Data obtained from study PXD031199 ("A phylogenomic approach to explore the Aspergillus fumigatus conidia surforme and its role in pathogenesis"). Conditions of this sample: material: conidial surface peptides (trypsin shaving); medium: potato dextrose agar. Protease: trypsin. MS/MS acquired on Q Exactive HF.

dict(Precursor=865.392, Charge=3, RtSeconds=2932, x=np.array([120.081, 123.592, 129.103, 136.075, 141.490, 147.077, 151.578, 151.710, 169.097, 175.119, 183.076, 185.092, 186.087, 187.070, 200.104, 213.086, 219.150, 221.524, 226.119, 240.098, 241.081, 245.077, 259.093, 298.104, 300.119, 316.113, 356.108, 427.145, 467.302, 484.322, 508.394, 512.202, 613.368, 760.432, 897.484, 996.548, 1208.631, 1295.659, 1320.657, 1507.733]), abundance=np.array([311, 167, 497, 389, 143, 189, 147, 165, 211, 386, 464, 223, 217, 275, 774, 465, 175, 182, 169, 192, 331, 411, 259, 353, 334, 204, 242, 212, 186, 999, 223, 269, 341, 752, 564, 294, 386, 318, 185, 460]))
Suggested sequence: AQQGEEEDEAPDSPDVHFEPVIR
ID confidence: 90%
Formula: C110H164N30O43; Theoretical neutral mass: 2593.1569 Da; Backbone bonds with an ion: 10 of 22; Precursor neutral mass: 2593.154 Da; Order not shown by the fragments: A1-Q2, Q3-A10, P11-D12, P14-D15, P20-I22
Fragment annotation: 175.12 is y1, 484.32 is y4, 613.37 is y5, 760.43 is y6, 897.48 is y7, 996.55 is y8, 1208.63 is y10, 1295.66 is y11, 1507.73 is y13, 200.10 is b2, 467.30 is y4-NH3, 183.08 is b2-NH3, 169.10 is int. AP, 185.09 is int. SP, 186.09 is int. QG, 187.07 is int. GE, 213.09 is int. PD, 245.08 is int. ED, 298.10 is int. GEE-H2O, 300.12 is int. PDS, 316.11 is int. GEE, 120.08 is imm. F